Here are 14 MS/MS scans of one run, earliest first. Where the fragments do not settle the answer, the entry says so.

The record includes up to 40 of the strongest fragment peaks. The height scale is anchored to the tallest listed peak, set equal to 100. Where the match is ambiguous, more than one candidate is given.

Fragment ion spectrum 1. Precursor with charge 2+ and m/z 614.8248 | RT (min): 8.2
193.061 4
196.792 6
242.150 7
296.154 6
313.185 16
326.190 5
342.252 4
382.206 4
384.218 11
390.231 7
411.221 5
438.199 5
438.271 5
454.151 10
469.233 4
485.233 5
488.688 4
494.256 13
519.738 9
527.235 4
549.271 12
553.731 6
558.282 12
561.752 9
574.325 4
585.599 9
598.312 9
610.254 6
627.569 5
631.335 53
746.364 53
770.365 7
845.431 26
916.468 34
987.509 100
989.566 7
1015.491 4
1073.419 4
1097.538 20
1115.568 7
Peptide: LQAAVDGPSDKK
Confidence: almost certain
Formula: C52H89N15O19; Monoisotopic mass: 1227.6459 Da; Bond coverage: 8 of 11; Protein match: B-cell receptor-associated protein (BCAP31, Q5E9F1); Stretches of unproven order: P8-S9, D10-K12
Peak annotations:
242.150  b2
296.154  b3-17
313.185  b3
384.218  b4
390.231  y3
494.256  y10^2
549.271  y11-18^2
558.282  y11^2
574.325  y5
598.312  b6
631.335  y6
746.364  y7
845.431  y8
916.468  y9
987.509  y10
1097.538  y11-18
1115.568  y11

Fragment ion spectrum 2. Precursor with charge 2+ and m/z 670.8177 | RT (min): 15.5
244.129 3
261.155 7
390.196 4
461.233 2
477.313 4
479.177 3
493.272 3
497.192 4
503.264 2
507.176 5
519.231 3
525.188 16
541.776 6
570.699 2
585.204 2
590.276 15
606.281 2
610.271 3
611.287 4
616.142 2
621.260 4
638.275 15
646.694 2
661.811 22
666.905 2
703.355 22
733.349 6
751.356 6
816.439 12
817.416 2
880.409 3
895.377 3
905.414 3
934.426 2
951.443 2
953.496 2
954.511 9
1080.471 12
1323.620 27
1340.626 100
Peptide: EEEHILEAENK
Confidence: almost certain
Formula: C56H89N15O23; Monoisotopic mass: 1339.6256 Da; Bond coverage: 8 of 10; Protein match: B-cell receptor-associated protein 29 (BCAP29, Q32KL9); Stretches of unproven order: N10-K11
Peak annotations:
244.129  y2-17
261.155  y2
390.196  y3
461.233  y4
493.272  int. EHIL
497.192  a4
507.176  b4-18
525.188  b4
541.776  y9^2
590.276  y5
638.275  b5
661.811  p-18^2
703.355  y6
733.349  b6-18
751.356  b6
816.439  y7
880.409  b7
951.443  b8
953.496  y8
1080.471  b9
1340.626  p

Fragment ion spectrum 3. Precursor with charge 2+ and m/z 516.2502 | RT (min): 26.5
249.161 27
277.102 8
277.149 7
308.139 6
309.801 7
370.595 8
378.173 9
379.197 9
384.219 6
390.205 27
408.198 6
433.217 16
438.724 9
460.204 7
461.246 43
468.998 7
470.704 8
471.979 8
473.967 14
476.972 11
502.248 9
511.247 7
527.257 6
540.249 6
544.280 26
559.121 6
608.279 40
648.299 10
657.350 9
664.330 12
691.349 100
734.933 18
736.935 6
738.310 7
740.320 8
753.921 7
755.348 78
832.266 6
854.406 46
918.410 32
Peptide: IYFM[Oxidation]AGASR
Confidence: almost certain
Formula: C46H70N12O13S; Monoisotopic mass: 1030.4906 Da; Bond coverage: 5 of 8; Protein match: Endoplasmin (HSP90B1, Q95M18); Stretches of unproven order: G6-R9
Peak annotations:
249.161  a2
378.173  y7^2
390.205  y4
461.246  y5
544.280  y6-64
608.279  y6
691.349  y7-64
755.348  y7
918.410  y8

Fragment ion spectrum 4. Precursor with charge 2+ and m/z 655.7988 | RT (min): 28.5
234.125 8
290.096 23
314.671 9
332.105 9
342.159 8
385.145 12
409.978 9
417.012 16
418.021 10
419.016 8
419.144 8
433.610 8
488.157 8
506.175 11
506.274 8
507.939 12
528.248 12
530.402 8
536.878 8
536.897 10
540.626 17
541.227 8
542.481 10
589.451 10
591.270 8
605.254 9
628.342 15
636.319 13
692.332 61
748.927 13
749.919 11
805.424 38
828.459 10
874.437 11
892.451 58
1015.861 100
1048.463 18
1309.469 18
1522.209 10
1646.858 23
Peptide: SSDESLGEM[Oxidation]ALR
Confidence: highly likely
Formula: C51H87N15O23S; Monoisotopic mass: 1309.5820 Da; Bond coverage: 5 of 11; Protein match: Cyclin-G1 (CCNI2, E1BC90); Stretches of unproven order: S1-D3, G7-E8, M9-R12
Peak annotations:
290.096  b3
419.144  b4
488.157  b5-18
506.175  b5
506.274  y4
628.342  y6-64
692.332  y6
805.424  y7
828.459  y8-64
874.437  y8-18
892.451  y8

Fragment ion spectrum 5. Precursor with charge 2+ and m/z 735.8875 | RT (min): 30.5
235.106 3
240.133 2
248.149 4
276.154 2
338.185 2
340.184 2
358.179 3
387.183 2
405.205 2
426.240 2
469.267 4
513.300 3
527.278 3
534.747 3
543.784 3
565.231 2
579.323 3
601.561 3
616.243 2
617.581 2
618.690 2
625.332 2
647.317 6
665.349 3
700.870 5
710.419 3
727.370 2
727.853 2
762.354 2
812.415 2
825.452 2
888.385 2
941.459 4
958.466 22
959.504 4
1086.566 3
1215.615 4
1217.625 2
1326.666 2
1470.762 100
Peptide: AALEKPVDLEEEK
Confidence: almost certain
Formula: C64H107N15O24; Monoisotopic mass: 1469.7613 Da; Bond coverage: 8 of 12; Stretches of unproven order: A1-L3, P6-V7, E12-K13
Peak annotations:
276.154  y2
387.183  y3-18
405.205  y3
469.267  b9^2
513.300  b5
543.784  y9^2
647.317  y5
727.370  p-17^2
762.354  y6
941.459  y8-17
958.466  y8
1086.566  y9
1215.615  y10
1470.762  p

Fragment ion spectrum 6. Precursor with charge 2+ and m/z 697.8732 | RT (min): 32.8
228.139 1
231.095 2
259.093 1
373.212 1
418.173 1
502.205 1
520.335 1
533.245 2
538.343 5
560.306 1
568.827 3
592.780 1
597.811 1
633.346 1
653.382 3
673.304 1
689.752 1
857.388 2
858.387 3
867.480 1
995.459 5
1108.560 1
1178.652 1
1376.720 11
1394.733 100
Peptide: EEIRVDDHIIR
Confidence: highly likely
Formula: C59H99N19O20; Monoisotopic mass: 1393.7314 Da; Bond coverage: 5 of 10; Protein match: Semaphorin 3A (SEMA3A, A0A3Q1MQE8); Stretches of unproven order: I3-R4, V5-D6, H8-R11
Peak annotations:
231.095  a2
259.093  b2
520.335  y4-18
538.343  y4
560.306  y9-17^2
568.827  y9^2
633.346  y10^2
653.382  y5
857.388  b7
867.480  y7
1394.733  p

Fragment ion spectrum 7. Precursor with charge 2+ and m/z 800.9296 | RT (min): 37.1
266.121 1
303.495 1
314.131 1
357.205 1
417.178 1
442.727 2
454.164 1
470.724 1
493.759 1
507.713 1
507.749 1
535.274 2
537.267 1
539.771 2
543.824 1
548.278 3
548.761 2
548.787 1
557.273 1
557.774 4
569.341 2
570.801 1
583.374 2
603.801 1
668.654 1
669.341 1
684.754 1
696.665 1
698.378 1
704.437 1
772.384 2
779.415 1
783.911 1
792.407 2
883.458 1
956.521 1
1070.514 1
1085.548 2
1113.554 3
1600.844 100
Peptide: VRALEEANTELEVK
Confidence: highly likely
Formula: C68H117N19O25; Monoisotopic mass: 1599.8468 Da; Bond coverage: 4 of 13; Protein match: Keratin, type I cytoskeletal 17 (KRT17, Q04695); Stretches of unproven order: V1-E5, A7-N8, T9-E10, L11-K14
Peak annotations:
357.205  y3-18
507.749  y9-18^2
548.278  b10-18^2
548.761  b10-17^2
557.273  b10^2
569.341  b5
669.341  b12-18^2
698.378  b6
792.407  p-17^2
883.458  b8
1085.548  a10
1113.554  b10
1600.844  p

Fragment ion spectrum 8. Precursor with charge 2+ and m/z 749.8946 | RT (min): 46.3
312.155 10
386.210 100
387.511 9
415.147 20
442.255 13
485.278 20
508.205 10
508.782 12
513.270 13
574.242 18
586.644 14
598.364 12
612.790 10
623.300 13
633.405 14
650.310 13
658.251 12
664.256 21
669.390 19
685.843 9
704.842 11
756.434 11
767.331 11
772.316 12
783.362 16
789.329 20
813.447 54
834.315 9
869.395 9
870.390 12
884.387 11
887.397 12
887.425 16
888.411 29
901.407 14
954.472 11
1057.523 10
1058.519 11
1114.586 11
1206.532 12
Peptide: LLSQDEGSALVPGGR
Confidence: highly likely
Formula: C63H107N19O23; Monoisotopic mass: 1497.7787 Da; Bond coverage: 7 of 14; Protein match: Iron-sulfur cluster assembly factor IBA57, mitochondrial (IBA57, E1BC94); Stretches of unproven order: L1-Q4, D5-E6, P12-R15
Peak annotations:
386.210  y4
442.255  b4
485.278  y5
598.364  y6
669.390  y7
756.434  y8
813.447  y9
884.387  b9-17
901.407  b9
1057.523  y11
1058.519  y11 M+1

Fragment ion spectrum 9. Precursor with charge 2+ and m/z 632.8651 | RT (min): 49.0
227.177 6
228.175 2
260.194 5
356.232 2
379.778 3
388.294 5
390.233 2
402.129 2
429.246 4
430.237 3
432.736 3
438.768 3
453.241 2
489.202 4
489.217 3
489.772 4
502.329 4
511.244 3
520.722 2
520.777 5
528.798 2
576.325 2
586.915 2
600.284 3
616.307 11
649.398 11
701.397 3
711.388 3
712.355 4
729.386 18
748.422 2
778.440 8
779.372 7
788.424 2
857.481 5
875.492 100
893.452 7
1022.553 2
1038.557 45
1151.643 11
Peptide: ILYPEFNKLK
Confidence: almost certain
Formula: C62H97N13O15; Monoisotopic mass: 1263.7227 Da; Bond coverage: 8 of 9; Stretches of unproven order: L9-K10
Peak annotations:
227.177  b2
260.194  y2
388.294  y3
390.233  b3
429.246  y7-18^2
502.329  y4
576.325  y9^2
616.307  int. PEFNK
649.398  y5
729.386  int. PEFNKL
778.440  y6
857.481  y7-18
875.492  y7
1038.557  y8
1151.643  y9

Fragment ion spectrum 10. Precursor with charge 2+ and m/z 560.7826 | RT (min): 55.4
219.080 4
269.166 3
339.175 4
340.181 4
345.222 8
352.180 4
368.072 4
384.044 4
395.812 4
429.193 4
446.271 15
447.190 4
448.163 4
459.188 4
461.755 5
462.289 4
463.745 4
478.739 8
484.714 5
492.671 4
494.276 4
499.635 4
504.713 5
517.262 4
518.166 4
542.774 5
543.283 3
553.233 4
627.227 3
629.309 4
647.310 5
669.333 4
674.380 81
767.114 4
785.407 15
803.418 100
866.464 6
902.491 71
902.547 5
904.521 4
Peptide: M[Oxidation]AVERELEK
Confidence: highly likely
Formula: C46H81N13O17S; Monoisotopic mass: 1119.5594 Da; Bond coverage: 3 of 8; Protein match: Peptidylprolyl isomerase domain and WD repeat-containing protein 1 (PPWD1, Q29RZ2); Stretches of unproven order: M1-A2, R5-K9
Peak annotations:
219.080  b2
447.190  b4
674.380  y5
785.407  y6-18
803.418  y6
902.491  y7

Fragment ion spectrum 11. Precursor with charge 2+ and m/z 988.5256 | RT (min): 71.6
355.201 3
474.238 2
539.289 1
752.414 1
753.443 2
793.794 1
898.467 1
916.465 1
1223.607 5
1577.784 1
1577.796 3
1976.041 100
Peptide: LATLPEKPPAIDWAYYK
Confidence: about even
Peak annotations:
752.414  b14^2
753.443  b7
1223.607  y10
1577.796  y13
1976.041  p

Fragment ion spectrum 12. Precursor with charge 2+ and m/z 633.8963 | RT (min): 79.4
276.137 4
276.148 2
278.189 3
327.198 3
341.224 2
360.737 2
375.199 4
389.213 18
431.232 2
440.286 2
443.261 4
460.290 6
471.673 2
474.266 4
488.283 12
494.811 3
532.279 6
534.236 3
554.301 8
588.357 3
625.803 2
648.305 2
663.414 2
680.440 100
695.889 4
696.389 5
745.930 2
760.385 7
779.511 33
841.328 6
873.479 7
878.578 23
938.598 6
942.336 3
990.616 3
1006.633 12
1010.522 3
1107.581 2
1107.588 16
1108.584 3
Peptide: IFQVVPIPVVR
Confidence: highly likely
Formula: C62H103N15O13; Monoisotopic mass: 1265.7860 Da; Bond coverage: 4 of 10; Protein match: hyaluronoglucosaminidase (CEMIP, A0A3Q1NM28); Stretches of unproven order: I1-F2, P6-R11
Peak annotations:
327.198  int. QVV
375.199  int. FQV
389.213  b3
460.290  a4
474.266  int. FQVV
488.283  b4
663.414  y6-17
680.440  y6
779.511  y7
878.578  y8
1006.633  y9

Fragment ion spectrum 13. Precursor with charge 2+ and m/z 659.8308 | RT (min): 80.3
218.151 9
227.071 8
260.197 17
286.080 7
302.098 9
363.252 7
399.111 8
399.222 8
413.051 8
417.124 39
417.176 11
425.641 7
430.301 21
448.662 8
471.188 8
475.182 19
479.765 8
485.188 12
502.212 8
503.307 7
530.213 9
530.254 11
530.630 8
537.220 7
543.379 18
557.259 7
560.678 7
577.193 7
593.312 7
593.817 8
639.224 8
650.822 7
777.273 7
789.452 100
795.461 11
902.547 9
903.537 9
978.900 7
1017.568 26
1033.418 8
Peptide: DGEDLMDIGILK
Confidence: almost certain
Formula: C56H95N13O21S; Monoisotopic mass: 1317.6486 Da; Bond coverage: 6 of 11; Protein match: Cullin-1 (LOC112446327, A0AAA9TP30); Stretches of unproven order: D1-E3, M6-D7, G9-I10, L11-K12
Peak annotations:
260.197  y2
302.098  b3
399.111  b4-18
399.222  int. DIGI
417.124  b4
417.176  int. MDIG
430.301  y4
475.182  int. DLMD
502.212  a5
530.213  b5
543.379  y5
593.312  y11-18^2
593.817  y11-18^2 M+1
650.822  p-18^2
789.452  y7
902.547  y8
1017.568  y9

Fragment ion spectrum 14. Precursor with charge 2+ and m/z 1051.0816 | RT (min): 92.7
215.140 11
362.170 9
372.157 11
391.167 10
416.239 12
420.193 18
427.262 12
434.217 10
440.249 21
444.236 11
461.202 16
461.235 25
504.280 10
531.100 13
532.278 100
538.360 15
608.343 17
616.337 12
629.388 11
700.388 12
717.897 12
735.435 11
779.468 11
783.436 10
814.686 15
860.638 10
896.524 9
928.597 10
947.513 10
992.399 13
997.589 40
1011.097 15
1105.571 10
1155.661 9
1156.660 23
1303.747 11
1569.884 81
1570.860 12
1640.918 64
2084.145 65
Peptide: VM[Oxidation]TIAPGLFGTPLLTTLPDK
Confidence: about even
Peak annotations:
504.280  a5
532.278  b5
735.435  b8-64
997.589  y9
1155.661  y11
1569.884  y15
1640.918  y16

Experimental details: Taxon: Bos taurus. Sample conditions: strain: Holstein (donor dams); material: pooled embryos; setting: developed in vivo; time: 8-12 cell stage. The protein sample was treated with trypsin for digestion. Which instrument? timsTOF Pro.